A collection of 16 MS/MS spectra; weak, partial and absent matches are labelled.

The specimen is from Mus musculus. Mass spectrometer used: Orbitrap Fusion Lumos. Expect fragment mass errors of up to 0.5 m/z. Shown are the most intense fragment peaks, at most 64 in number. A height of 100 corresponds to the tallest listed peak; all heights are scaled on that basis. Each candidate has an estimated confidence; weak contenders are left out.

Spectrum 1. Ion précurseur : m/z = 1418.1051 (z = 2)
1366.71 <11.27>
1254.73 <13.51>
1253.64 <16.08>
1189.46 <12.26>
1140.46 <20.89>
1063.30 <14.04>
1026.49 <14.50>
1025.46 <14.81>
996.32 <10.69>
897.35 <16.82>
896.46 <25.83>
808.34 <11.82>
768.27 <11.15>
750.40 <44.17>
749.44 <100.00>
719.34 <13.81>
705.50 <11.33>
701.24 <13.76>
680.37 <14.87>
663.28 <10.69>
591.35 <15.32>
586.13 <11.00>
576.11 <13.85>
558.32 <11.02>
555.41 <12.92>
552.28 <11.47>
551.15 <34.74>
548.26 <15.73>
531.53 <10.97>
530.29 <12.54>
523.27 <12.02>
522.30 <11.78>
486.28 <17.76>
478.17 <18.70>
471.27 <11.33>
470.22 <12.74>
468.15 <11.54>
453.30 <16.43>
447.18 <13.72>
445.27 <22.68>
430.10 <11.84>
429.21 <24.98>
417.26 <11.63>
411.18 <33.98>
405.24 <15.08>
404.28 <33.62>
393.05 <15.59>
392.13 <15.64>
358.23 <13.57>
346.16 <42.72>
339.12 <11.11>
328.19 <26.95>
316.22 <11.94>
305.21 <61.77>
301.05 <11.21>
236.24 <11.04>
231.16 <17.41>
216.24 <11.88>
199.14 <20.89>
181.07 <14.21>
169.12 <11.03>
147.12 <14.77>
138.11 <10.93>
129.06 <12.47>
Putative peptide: ESETFSDS[Phospho]S[Phospho]PIEIIDEFPTFVSAK (prob. 0.65); alternatively ESETFS[Phospho]DSS[Phospho]PIEIIDEFPTFVSAK (prob. 0.25); alternatively ESETFS[Phospho]DS[Phospho]SPIEIIDEFPTFVSAK (prob. 0.10)
Protein: Reticulon-4 (Rtn4, Q99P72)
What each peak is under the best match: y1-H2O (129.06) | y1 (147.12) | b2-H2O (199.14) | y3 (305.21) | b3-H2O (328.19) | b3 (346.16) | y4 (404.28) | b4-H2O (429.21) | b4 (447.18) | y5 (551.15) | y5 13C (552.28) | b6-H2O (663.28) | y7 (749.44) | y7 13C (750.40) | a7 (768.27) | y8 (896.46) | y8 13C (897.35) | y9 (1025.46) | y10 (1140.46) | y11 (1253.64) | y11 13C (1254.73) | y12 (1366.71)

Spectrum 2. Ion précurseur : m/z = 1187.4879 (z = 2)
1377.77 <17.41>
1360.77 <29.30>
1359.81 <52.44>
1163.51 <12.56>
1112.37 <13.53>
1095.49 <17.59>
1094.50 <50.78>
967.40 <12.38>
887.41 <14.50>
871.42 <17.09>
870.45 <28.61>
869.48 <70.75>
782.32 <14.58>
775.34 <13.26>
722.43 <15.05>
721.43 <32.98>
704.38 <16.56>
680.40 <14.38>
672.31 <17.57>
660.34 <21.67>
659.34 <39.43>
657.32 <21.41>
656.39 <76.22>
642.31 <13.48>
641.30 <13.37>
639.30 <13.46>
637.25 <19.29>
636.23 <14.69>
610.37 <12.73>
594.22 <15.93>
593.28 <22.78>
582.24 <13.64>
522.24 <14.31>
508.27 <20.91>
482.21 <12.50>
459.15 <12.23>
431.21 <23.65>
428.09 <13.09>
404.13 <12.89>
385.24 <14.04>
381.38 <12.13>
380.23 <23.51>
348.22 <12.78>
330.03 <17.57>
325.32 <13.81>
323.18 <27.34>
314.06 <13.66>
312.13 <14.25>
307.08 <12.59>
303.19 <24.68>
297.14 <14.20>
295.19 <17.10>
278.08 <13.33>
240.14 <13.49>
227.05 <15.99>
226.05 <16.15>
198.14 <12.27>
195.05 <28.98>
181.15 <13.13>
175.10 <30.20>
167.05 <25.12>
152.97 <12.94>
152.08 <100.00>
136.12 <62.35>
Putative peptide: LS[Phospho]PQGQQPVS[Phospho]PQSGS[Phospho]PQQQR (prob. 0.98)
Calculated monoisotopic mass: 2372.9553 Da
Protein: Synapsin-3 (Syn3, Q8JZP2)
What each peak is: y1 (175.10) | y2 (303.19) | y3 (431.21) | b6-H3PO4 (593.28) | y5-NH3 (639.30) | y5 (656.39) | y5 13C (657.32) | y11²⁺ (680.40) | b7-H3PO4 (721.43) | b7-H3PO4 13C (722.43) | y7-H3PO4 (782.32) | y8-H3PO4 (869.48) | y8-H3PO4 13C (870.45) | y8 (967.40) | y10-H3PO4 (1094.50) | y9 (1095.49)

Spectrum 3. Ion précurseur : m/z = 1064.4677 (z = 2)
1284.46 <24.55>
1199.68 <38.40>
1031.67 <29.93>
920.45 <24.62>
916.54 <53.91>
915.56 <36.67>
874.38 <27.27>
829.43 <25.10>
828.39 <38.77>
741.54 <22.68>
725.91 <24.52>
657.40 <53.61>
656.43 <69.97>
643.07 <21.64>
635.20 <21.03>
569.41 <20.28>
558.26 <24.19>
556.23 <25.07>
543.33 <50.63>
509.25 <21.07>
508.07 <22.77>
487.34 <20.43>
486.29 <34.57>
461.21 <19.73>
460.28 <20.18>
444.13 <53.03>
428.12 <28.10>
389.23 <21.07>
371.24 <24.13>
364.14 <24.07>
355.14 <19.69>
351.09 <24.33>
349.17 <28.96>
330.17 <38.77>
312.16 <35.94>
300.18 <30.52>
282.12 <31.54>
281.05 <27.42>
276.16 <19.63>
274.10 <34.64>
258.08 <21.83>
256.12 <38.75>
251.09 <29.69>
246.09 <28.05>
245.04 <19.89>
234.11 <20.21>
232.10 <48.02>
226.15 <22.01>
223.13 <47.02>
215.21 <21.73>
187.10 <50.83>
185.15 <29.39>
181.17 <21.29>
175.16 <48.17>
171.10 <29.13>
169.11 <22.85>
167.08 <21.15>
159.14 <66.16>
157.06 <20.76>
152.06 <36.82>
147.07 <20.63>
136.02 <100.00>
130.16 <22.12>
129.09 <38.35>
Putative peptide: unidentified

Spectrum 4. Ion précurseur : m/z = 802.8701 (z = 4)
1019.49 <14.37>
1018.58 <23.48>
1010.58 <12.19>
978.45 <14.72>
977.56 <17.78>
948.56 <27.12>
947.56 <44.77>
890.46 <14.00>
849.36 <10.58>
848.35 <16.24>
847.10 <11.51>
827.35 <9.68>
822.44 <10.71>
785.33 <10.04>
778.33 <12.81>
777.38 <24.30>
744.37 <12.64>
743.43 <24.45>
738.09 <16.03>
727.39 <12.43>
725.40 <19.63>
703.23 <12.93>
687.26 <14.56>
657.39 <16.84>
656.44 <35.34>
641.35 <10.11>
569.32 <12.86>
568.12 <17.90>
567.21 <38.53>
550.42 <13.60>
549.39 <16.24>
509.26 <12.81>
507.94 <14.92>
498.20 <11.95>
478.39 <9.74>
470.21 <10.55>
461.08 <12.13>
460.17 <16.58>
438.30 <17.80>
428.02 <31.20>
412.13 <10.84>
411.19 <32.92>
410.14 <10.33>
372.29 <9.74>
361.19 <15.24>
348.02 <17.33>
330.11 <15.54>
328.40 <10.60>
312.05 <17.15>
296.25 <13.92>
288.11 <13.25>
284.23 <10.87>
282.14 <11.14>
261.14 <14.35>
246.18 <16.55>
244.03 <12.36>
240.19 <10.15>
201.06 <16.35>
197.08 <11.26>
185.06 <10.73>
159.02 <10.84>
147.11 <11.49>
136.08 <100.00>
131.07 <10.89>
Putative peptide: unassigned

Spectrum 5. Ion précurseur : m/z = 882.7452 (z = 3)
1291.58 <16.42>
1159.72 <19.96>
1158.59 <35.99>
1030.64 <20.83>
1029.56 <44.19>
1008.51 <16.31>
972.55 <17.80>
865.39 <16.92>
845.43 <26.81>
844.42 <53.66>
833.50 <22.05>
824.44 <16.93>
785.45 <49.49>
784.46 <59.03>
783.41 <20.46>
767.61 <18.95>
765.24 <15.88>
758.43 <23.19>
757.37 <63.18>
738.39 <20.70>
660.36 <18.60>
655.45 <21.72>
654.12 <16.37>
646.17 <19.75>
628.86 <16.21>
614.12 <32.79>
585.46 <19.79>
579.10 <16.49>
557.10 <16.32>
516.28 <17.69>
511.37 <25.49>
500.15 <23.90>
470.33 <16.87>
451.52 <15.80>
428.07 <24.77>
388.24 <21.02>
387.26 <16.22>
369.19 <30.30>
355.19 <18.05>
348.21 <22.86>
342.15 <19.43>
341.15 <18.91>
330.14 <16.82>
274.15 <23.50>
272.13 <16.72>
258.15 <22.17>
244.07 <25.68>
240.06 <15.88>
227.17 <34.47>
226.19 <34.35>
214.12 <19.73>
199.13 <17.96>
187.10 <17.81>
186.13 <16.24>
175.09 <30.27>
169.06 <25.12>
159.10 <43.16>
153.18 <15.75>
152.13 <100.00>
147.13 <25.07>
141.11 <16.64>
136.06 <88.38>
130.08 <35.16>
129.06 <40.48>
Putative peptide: no confident match

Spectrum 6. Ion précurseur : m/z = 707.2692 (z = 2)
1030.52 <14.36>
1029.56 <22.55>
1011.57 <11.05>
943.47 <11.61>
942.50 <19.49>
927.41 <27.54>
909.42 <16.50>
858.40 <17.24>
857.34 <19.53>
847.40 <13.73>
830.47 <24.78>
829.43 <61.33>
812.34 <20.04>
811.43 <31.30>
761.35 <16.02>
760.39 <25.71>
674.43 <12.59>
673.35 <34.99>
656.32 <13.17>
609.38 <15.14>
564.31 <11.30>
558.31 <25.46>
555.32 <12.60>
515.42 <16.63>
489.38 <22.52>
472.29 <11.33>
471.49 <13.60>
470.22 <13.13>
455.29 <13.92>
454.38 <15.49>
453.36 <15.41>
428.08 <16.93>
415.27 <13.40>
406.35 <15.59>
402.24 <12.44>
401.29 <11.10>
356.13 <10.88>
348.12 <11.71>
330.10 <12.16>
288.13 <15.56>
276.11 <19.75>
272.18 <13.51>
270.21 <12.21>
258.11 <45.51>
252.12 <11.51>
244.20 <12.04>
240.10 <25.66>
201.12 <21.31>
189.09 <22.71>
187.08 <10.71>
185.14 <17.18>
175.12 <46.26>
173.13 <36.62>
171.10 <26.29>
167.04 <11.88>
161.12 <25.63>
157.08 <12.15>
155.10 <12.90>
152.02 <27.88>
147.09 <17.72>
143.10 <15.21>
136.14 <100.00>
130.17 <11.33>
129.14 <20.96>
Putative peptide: TSS[Phospho]LSSDS[Phospho]SNLR (prob. 0.65); alternatively TSSLS[Phospho]SDS[Phospho]SNLR (prob. 0.15); alternatively TSS[Phospho]LSSDSS[Phospho]NLR (prob. 0.05)
Protein: Dysbindin domain-containing protein 2 (Dbndd2, Q9CRD4)
What each peak is under the best match: y1-H2O (157.08) | a2 (161.12) | b2-H2O (171.10) | y1 (175.12) | b2 (189.09) | b3-H3PO4 (258.11) | y2-H2O (270.21) | y2 (288.13) | b3 (356.13) | y3 (402.24) | y4 (489.38) | y5-H3PO4 (558.31) | y5 (656.32) | y6-H3PO4 (673.35) | y6-H3PO4 13C (674.43) | y7-H3PO4 (760.39) | y7-H3PO4 13C (761.35) | y8-H3PO4 (847.40) | y8-H2O (927.41)

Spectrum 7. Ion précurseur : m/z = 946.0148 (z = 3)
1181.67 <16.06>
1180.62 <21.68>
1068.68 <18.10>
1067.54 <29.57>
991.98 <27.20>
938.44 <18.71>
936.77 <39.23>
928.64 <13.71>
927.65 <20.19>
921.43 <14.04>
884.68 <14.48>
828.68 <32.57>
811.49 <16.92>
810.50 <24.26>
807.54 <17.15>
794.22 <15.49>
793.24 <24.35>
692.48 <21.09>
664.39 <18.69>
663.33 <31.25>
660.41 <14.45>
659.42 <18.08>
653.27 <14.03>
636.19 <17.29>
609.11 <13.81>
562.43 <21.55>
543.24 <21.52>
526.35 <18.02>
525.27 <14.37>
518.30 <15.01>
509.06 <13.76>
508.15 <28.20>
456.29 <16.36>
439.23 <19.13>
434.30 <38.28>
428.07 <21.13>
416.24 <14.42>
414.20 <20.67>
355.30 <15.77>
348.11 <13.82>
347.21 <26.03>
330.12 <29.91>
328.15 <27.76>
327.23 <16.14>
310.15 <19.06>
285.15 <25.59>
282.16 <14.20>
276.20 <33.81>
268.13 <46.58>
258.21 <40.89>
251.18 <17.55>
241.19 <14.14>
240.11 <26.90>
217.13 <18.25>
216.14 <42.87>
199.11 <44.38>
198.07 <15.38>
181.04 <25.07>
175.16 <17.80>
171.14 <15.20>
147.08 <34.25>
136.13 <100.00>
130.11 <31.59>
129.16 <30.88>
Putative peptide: SQS[Phospho]EEQS[Phospho]EASS[Phospho]EHLEQFTQSAEK (prob. 0.30); alternatively SQS[Phospho]EEQSEAS[Phospho]S[Phospho]EHLEQFTQSAEK (prob. 0.25); alternatively SQSEEQS[Phospho]EAS[Phospho]S[Phospho]EHLEQFTQSAEK (prob. 0.20); alternatively SQS[Phospho]EEQS[Phospho]EAS[Phospho]SEHLEQFTQSAEK (prob. 0.20)
Protein: Soluble lamin-associated protein of 75 kDa (Fam169a, Q5XG69)
What each peak is under the best match: y1-H2O (129.16) | y1-NH3 (130.11) | y1 (147.08) | b2-H2O (198.07) | b2-NH3 (199.11) | b2 (216.14) | y2-H2O (258.21) | y2 (276.20) | b3-H3PO4 (285.15) | y3 (347.21) | b4-H3PO4 (414.20) | y4-H2O (416.24) | y4 (434.30) | b5-H3PO4 (543.24) | y5 (562.43) | y11²⁺ (659.42) | y6 (663.33) | y13²⁺ (807.54) | y7 (810.50) | b13²⁺ (828.68) | y8-NH3 (921.43) | y8 (938.44) | y9 (1067.54) | y9 13C (1068.68) | y10 (1180.62) | y10 13C (1181.67)

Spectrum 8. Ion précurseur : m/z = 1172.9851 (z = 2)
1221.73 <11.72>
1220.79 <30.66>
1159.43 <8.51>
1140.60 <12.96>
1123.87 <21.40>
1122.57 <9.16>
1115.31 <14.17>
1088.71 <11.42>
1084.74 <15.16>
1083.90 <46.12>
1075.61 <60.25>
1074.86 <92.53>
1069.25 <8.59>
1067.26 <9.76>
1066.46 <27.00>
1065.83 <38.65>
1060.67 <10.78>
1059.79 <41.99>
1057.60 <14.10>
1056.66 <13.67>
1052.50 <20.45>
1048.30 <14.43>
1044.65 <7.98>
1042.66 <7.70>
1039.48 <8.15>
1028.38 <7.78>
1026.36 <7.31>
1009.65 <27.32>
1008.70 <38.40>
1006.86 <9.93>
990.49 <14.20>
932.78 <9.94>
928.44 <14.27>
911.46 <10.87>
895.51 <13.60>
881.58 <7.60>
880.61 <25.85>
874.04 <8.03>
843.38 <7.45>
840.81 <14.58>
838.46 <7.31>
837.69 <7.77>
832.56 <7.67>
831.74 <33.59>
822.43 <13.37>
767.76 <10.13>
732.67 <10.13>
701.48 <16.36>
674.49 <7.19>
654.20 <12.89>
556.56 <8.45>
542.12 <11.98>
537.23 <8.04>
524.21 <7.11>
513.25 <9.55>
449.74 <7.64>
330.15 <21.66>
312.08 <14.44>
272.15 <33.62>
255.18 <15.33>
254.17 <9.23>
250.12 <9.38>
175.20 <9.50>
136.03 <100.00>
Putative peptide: none found

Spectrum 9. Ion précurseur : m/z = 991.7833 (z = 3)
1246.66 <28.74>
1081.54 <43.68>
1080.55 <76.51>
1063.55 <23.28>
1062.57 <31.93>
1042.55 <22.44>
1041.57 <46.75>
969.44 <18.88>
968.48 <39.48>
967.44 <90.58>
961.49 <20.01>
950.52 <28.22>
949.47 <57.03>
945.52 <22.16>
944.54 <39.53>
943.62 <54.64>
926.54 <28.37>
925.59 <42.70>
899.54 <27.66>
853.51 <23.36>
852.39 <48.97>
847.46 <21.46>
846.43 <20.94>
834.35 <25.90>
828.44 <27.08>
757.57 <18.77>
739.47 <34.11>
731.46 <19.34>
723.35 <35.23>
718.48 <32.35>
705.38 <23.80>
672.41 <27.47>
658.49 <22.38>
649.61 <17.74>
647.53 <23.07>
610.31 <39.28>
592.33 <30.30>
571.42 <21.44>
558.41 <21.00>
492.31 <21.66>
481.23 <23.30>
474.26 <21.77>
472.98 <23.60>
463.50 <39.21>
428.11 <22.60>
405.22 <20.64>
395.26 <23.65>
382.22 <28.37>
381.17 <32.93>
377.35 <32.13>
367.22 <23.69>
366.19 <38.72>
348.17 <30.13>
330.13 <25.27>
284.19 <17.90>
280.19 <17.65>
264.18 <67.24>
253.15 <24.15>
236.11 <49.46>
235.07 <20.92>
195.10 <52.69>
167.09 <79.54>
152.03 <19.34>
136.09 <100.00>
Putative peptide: EVHDELEDLPSPPPPLS[Phospho]PPPTTS[Phospho]PHK (prob. 0.50); alternatively EVHDELEDLPS[Phospho]PPPPLSPPPTTS[Phospho]PHK (prob. 0.30); alternatively EVHDELEDLPSPPPPLS[Phospho]PPPTT[Phospho]SPHK (prob. 0.05)
Protein: Gephyrin (Gphn, Q8BUV3)
What each peak is under the best match: y2 (284.19) | b3-H2O (348.17) | b3 (366.19) | y3 (381.17) | y8²⁺ (472.98) | b4 (481.23) | b5 (610.31) | b6-H2O (705.38) | b6 (723.35) | b7-H2O (834.35) | y8-H3PO4 or y15-H2O²⁺ (846.43) | y7 (847.46) | b7 (852.39) | b7 13C (853.51) | b8 (967.44) | b8 13C (968.48) | y9 (1041.57) | y9 13C (1042.55) | b9 (1080.55) | b9 13C (1081.54) | b11-H2O (1246.66)

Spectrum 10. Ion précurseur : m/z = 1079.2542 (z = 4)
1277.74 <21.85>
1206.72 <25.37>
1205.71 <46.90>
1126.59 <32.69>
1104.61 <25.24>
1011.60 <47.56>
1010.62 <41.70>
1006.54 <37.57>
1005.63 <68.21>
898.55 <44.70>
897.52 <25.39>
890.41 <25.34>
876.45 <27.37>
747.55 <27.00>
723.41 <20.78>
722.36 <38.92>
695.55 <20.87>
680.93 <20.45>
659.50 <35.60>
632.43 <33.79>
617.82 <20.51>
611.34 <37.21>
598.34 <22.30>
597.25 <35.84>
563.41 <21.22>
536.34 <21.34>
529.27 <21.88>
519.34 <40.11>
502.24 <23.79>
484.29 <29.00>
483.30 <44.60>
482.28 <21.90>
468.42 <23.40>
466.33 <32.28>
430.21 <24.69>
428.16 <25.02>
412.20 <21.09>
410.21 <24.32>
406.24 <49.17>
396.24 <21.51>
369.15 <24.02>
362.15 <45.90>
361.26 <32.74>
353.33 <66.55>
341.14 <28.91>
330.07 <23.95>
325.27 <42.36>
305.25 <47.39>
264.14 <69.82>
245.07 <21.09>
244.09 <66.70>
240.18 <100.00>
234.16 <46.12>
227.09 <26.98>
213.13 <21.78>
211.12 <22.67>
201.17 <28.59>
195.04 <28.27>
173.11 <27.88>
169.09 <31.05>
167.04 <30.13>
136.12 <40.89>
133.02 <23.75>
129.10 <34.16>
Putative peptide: no peptide assigned

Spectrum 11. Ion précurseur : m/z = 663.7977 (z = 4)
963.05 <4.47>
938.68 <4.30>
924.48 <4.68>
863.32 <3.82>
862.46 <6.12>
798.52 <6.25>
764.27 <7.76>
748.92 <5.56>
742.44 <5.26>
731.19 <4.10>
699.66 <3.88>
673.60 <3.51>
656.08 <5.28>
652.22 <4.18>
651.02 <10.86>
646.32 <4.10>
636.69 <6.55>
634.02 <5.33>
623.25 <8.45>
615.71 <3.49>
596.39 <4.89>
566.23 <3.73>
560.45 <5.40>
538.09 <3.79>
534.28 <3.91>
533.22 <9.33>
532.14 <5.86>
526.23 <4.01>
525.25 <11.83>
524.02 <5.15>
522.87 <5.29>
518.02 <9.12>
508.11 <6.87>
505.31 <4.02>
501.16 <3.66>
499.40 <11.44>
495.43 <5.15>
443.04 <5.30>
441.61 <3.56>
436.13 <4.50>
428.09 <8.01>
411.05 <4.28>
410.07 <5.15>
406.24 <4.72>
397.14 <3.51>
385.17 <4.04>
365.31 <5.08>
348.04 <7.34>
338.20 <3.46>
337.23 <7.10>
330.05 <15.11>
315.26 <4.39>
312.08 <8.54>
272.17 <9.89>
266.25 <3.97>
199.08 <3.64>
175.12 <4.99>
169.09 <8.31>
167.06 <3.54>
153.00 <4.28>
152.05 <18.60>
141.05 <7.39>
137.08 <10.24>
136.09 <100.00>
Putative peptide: APPGPLPPAAS[Phospho]PGPPAAS[Phospho]PPAAPSS[Phospho]PR (prob. 0.80); alternatively APPGPLPPAAS[Phospho]PGPPAAS[Phospho]PPAAPS[Phospho]SPR (prob. 0.20)
Protein: Potassium/sodium hyperpolarization-activated cyclic nucleotide-gated channel 2 (Hcn2, O88703)
What each peak is under the best match: y2²⁺ (136.09) | b2-NH3 (152.05) | b2 (169.09) | y1 (175.12) | b3 (266.25) | y2 (272.17) | y5²⁺ (312.08) | y4-H3PO4 (428.09) | y5-H3PO4 (525.25) | b6 (533.22) | b6 13C (534.28) | y6-H3PO4 (596.39) | y5 (623.25) | y8 (862.46) | y8 13C (863.32) | y20-H3PO4²⁺ (963.05)

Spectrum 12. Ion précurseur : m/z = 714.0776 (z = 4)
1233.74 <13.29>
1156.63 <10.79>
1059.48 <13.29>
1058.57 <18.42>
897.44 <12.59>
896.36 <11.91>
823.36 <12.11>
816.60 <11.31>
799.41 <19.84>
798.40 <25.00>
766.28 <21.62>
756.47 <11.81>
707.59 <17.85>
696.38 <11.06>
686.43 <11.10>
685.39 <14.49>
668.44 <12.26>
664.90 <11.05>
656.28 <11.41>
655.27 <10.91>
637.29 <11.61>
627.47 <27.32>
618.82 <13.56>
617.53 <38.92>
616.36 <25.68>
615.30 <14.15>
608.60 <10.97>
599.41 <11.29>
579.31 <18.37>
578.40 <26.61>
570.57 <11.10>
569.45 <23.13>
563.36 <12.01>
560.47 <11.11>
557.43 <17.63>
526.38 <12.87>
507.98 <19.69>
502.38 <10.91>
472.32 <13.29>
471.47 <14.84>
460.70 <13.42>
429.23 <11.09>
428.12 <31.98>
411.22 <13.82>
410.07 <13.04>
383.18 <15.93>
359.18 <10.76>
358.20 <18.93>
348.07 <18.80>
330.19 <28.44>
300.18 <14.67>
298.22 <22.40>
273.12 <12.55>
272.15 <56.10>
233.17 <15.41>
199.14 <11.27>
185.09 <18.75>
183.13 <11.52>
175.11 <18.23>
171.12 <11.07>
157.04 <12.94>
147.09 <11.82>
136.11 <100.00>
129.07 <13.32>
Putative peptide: SPLLSASHSGNVT[Phospho]PTAPPYLQESS[Phospho]PR (prob. 0.40); alternatively SPLLSASHS[Phospho]GNVTPTAPPYLQESS[Phospho]PR (prob. 0.15); alternatively SPLLSASHSGNVT[Phospho]PTAPPYLQES[Phospho]SPR (prob. 0.15); alternatively SPLLSASHS[Phospho]GNVTPTAPPYLQES[Phospho]SPR (prob. 0.05)
What each peak is under the best match: imm Y (136.11) | a2 (157.04) | y1 (175.11) | b2 (185.09) | y2 (272.15) | b3 (298.22) | b4 (411.22) | y4-H3PO4 (428.12) | y4-H3PO4 13C (429.23) | b11²⁺ or y4 (526.38) | b6 (569.45) | b6 13C (570.57) | b13-H3PO4²⁺ (617.53) | y10²⁺ (627.47) | y5 (655.27) | b7 (656.28) | y6-H3PO4 (685.39) | b15-H2O²⁺ or y20-H2O³⁺ (756.47) | y6-NH3 (766.28) | y7-H3PO4 (798.40) | y7 (896.36) | y9-H3PO4 (1058.57) | y8 (1059.48) | y9 (1156.63)

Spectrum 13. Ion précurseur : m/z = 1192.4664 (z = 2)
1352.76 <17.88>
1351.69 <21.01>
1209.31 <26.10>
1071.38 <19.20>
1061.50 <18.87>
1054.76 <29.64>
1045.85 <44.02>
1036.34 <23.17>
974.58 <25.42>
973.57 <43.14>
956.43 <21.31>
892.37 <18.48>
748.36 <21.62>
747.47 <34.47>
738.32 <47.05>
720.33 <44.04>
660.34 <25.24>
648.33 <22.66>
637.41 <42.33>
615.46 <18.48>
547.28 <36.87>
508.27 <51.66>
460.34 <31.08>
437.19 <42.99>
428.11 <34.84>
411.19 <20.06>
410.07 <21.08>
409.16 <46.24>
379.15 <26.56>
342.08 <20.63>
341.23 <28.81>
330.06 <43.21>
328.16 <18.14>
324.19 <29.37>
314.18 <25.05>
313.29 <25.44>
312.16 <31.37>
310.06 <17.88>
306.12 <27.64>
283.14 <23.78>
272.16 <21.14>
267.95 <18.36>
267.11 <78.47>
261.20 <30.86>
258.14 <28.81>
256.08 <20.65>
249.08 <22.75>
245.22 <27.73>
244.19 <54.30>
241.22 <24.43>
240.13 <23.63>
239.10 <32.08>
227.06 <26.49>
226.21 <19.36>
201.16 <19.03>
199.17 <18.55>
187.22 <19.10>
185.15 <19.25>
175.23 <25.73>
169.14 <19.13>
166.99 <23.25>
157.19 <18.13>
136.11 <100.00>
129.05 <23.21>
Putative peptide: no confident match

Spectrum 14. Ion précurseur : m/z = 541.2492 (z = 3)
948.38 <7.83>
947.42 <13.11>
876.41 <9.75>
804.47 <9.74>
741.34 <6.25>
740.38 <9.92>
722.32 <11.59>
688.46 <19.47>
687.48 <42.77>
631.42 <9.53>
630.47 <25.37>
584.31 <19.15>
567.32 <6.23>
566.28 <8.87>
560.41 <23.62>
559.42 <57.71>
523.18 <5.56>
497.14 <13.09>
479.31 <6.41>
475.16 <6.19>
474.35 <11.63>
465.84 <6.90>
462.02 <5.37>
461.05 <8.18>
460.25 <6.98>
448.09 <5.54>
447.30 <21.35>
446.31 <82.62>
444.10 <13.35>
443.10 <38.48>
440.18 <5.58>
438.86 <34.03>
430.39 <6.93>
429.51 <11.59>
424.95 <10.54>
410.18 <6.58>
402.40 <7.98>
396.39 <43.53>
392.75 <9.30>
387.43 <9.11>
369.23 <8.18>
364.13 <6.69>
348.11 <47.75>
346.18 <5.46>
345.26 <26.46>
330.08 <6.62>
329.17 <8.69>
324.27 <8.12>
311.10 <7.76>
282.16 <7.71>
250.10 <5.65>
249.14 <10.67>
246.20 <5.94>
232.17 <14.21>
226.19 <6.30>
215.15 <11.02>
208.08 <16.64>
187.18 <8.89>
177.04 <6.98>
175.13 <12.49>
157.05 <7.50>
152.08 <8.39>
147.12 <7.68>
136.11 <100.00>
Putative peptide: GSHSQSSS[Phospho]PGALTLGR (prob. 0.65); alternatively GSHSQSS[Phospho]SPGALTLGR (prob. 0.30)
Protein: Synapsin-1 (Syn1, O88935)
What each peak is under the best match: y1-H2O (157.05) | y1 (175.13) | y2-NH3 (215.15) | y2 (232.17) | b5²⁺ (249.14) | b3 (282.16) | y3 (345.26) | b4 (369.23) | y8²⁺ (392.75) | y4 (446.31) | y4 13C (447.30) | b5-H2O (479.31) | b5 or b10²⁺ (497.14) | b11-H2O²⁺ (523.18) | y5 (559.42) | y5 13C (560.41) | b6-H2O (566.28) | b6 (584.31) | y6 (630.47) | y6 13C (631.42) | y7 (687.48) | y7 13C (688.46) | b8-H3PO4 (740.38)

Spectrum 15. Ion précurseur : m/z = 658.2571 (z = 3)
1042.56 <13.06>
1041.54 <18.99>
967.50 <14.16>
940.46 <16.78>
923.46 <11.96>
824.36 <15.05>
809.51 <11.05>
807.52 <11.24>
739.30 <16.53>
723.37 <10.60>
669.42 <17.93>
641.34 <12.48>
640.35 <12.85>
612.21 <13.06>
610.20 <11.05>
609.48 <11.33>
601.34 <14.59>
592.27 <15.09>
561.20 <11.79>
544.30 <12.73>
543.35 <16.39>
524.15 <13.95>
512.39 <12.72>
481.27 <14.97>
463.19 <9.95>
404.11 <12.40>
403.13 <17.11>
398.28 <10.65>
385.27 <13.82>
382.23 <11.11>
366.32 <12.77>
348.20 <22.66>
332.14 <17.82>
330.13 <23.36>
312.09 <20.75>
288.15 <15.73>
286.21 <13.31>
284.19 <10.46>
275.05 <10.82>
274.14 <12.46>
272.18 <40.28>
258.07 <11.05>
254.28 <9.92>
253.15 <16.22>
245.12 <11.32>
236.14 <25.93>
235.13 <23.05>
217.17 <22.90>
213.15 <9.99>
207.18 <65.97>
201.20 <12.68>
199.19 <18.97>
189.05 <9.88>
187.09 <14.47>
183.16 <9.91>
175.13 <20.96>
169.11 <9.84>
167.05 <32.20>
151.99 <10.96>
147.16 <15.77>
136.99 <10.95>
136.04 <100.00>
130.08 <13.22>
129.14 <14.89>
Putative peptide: none found

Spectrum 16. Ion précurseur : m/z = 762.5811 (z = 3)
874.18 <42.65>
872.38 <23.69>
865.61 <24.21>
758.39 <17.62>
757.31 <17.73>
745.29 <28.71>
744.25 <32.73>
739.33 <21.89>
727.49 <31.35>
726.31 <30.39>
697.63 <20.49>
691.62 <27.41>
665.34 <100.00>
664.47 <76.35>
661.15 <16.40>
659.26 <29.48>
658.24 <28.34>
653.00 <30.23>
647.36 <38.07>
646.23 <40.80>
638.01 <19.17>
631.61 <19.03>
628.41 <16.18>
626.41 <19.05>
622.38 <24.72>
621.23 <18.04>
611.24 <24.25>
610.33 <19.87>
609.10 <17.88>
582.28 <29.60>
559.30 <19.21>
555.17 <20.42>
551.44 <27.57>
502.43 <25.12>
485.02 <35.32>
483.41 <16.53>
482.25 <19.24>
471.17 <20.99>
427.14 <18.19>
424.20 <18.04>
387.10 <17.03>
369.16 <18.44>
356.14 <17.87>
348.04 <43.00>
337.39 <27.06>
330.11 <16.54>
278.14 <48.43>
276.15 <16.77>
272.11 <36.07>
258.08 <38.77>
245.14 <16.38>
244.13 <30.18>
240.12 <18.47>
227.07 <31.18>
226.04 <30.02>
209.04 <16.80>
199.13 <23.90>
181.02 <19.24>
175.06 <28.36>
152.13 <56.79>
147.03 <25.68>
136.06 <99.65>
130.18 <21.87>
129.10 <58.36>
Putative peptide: no confident match